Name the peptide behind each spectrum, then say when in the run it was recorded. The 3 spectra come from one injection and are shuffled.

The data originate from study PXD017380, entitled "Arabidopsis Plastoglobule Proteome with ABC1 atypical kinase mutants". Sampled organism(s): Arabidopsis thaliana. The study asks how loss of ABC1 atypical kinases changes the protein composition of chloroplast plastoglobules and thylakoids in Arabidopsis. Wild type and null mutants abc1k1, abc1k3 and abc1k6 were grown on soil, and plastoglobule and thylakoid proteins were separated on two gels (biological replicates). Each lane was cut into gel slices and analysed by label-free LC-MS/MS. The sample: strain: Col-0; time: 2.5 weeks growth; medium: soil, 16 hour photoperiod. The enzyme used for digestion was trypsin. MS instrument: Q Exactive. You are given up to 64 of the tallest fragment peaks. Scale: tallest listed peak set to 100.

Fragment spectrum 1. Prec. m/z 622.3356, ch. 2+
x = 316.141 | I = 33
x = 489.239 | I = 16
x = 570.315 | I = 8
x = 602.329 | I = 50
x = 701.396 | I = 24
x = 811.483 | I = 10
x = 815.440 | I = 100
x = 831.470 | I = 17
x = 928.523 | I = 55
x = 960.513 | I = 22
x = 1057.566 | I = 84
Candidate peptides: {"SVEINVLQGER": "very strong, 99%"}
Peak annotations: {"y4": 489.239, "y5": 602.329, "y6": 701.396, "y7": 815.440, "y8": 928.523, "y9": 1057.566}
tR = 33.0 min

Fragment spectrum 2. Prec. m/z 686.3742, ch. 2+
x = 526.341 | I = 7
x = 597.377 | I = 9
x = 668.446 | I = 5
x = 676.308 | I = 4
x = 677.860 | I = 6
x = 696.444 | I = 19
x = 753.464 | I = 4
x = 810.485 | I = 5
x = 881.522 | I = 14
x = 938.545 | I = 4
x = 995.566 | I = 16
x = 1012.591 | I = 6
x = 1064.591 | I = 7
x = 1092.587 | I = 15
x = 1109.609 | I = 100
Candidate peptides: {"KIGQVAVGGAGGNPF": "very strong, 99%"}
Peak annotations: {"b5": 526.341, "b6": 597.377, "a7": 668.446, "y8": 676.308, "precursor-NH3++": 677.860, "b7": 696.444, "b8": 753.464, "b9": 810.485, "b10": 881.522, "b11": 938.545, "b12": 995.566, "b13-NH3": 1092.587, "b13": 1109.609}
tR = 33.5 min

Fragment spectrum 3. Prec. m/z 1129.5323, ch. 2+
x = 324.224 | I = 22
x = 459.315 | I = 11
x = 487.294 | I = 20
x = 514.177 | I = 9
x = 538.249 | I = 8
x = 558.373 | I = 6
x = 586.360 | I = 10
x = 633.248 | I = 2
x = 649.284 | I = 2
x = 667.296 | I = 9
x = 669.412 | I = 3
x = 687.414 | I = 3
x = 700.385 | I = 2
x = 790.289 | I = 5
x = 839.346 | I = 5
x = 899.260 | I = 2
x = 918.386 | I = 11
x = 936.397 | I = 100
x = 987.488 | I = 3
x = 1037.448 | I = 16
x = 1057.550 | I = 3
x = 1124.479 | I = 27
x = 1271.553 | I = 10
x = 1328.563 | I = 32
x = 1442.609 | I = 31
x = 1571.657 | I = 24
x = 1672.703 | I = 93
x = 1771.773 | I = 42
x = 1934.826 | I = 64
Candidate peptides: {"PLIYVTENGFSTPGDEDFEK": "very strong, 99%"}
Peak annotations: {"b4": 487.294, "int(PGDED)": 514.177, "y4": 538.249, "b5": 586.360, "y5-H2O": 649.284, "y5": 667.296, "b6": 687.414, "y7": 839.346, "y8-H2O": 918.386, "y8": 936.397, "y9": 1037.448, "y10": 1124.479, "y11": 1271.553, "y12": 1328.563, "y13": 1442.609, "y14": 1571.657, "y15": 1672.703, "y16": 1771.773, "y17": 1934.826}
tR = 40.1 min